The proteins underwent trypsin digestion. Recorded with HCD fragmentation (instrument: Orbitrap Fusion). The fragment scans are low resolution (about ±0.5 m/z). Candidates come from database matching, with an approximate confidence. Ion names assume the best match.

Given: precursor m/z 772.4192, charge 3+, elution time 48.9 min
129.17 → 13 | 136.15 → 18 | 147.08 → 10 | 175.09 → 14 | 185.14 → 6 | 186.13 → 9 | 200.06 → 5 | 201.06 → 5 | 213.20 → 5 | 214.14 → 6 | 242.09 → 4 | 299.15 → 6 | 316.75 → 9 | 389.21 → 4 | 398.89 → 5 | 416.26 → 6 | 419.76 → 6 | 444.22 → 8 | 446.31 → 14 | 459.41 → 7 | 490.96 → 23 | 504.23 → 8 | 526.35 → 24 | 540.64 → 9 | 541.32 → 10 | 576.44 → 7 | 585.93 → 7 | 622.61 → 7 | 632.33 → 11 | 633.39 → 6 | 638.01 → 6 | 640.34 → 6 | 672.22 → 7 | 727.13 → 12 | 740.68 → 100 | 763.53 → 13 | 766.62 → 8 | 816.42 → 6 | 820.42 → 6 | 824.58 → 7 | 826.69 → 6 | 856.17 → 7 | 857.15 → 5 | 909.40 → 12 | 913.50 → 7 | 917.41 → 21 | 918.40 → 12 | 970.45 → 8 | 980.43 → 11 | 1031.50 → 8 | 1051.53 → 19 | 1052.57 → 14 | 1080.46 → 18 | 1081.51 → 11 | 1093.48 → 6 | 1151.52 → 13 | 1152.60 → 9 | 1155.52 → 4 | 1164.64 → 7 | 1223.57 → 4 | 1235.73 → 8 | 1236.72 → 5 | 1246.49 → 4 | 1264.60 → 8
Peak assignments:
y1	175.09
y5	504.23
y6	632.33
y6^2	316.75
y9	917.41
y9^2	459.41
y10	1080.46
y10^2	540.64
y11	1151.52
y11^2	576.44
y12	1264.60
b5	640.34
b7^2	419.76
b8	909.40
b9	980.43
b9^2	490.96
b10	1051.53
b10^2	526.35
b11	1164.64
b12	1235.73
b7-18	820.42
a2	242.09
precursor-18^3	766.62
y6 13C	633.39
y9 13C	918.40
b10 13C	1052.57
y10 13C	1081.51
y11 13C	1152.60
b12 13C	1236.72
Peptide call: RIINE[+14.0157]PTAAALAYGLDKGTGNR
Match confidence: 55%
Also possible: R[+14.0157]IINEPTAAALAYGLDKGTGNR - 30%
Too few site-determining ions to place the modification firmly.